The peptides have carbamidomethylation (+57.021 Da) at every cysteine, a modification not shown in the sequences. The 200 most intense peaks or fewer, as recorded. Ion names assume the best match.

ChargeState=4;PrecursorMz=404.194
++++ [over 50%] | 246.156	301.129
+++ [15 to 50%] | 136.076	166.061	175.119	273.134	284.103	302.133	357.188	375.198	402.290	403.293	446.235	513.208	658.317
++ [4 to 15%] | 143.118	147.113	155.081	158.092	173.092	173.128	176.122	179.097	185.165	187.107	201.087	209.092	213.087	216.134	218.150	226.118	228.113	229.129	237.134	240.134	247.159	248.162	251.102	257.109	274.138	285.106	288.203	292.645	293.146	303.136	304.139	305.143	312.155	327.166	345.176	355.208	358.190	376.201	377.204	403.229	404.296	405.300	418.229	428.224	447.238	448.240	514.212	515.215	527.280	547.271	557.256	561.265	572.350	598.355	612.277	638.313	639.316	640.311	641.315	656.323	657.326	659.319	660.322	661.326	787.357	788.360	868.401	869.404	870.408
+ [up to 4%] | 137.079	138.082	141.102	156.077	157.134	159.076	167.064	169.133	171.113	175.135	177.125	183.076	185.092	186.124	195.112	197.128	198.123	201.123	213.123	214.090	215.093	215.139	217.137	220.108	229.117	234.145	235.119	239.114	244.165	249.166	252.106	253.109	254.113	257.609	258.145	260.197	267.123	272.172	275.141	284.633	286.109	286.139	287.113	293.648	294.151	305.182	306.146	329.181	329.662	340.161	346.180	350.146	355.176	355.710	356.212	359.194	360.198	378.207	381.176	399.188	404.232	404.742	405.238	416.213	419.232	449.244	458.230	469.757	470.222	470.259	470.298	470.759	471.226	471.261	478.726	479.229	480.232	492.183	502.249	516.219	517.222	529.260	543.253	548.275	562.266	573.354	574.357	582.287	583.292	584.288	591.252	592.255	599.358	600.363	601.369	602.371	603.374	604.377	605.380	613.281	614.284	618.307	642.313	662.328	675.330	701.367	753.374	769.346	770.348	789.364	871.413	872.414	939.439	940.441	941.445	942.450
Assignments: 175.12 = y1, 246.16 = y2, 375.20 = y3, 446.24 = y4, 561.27 = y5, 658.32 = y6, 329.66 = y6 2+, 787.36 = y7, 458.23 = y8 2+, 301.13 = b2, 513.21 = b4, 257.11 = b4 2+, 612.28 = b5, 478.73 = b8 2+, 158.09 = y1-NH3, 229.13 = y2-NH3, 357.19 = y3-H2O, 179.10 = y3-H2O 2+, 428.22 = y4-H2O, 543.25 = y5-H2O, 640.31 = y6-H2O, 769.35 = y7-H2O, 273.13 = a2, 173.09 = int. AE-CO, 183.08 = int. AE-H2O, 185.09 = int. PD-CO, 187.11 = int. VS, 198.12 = int. SK-H2O, 201.09 = int. AE, 213.09 = int. PD, 216.13 = int. SK, 235.12 = int. HP, 240.13 = int. KE-H2O, 258.15 = int. KE, 302.13 = int. DVS, 312.16 = int. PDV, 327.17 = int. SKE-H2O, 345.18 = int. SKE, 350.15 = int. HPD, 399.19 = int. PDVS, 470.22 = int. KEPD, 527.28 = int. PDVSK, 656.32 = int. PDVSKE, 136.08 = Y immonium, 137.08 = Y immonium isotope, 176.12 = y1 isotope, 214.09 = int. PD isotope, 217.14 = int. SK isotope, 247.16 = y2 isotope, 257.61 = b4 2+ isotope, 274.14 = a2 isotope, 303.14 = int. DVS isotope, 346.18 = int. SKE isotope, 358.19 = y3-H2O isotope, 376.20 = y3 isotope, 447.24 = y4 isotope, 479.23 = b8 2+ isotope, 514.21 = b4 isotope, 515.22 = b4 2nd isotope, 562.27 = y5 isotope, 613.28 = b5 isotope, 614.28 = b5 2nd isotope, 641.32 = y6-H2O isotope, 642.31 = y6-H2O 2nd isotope, 657.33 = int. PDVSKE isotope, 659.32 = y6 isotope, 660.32 = y6 2nd isotope, 661.33 = y6 3rd isotope, 770.35 = y7-H2O isotope, 788.36 = y7 isotope, 789.36 = y7 2nd isotope
Putative IDs: {"YHPDVSKEPDAEAR": 0.99}
Molecular formula: C69H104N20O25 | Theoretical neutral mass: 1612.7481 Da | Share of listed intensity explained: 56% | Taxon: Escherichia coli | Measured neutral mass: 1612.747 Da | Order not fixed by the main ion series: Y1-H2, P3-D4

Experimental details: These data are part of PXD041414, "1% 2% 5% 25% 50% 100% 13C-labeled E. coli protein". Sample source (organism): Escherichia coli. Conditions of this sample: material: cells; medium: M9 minimal medium with glucose; extract: TCA-acetone protein extract, FASP tryptic digest; treatment: 13C-glucose labelling; dose: 5% 13C atom abundance. The proteins were cleaved with trypsin. Data were collected with HCD fragmentation on Orbitrap Fusion.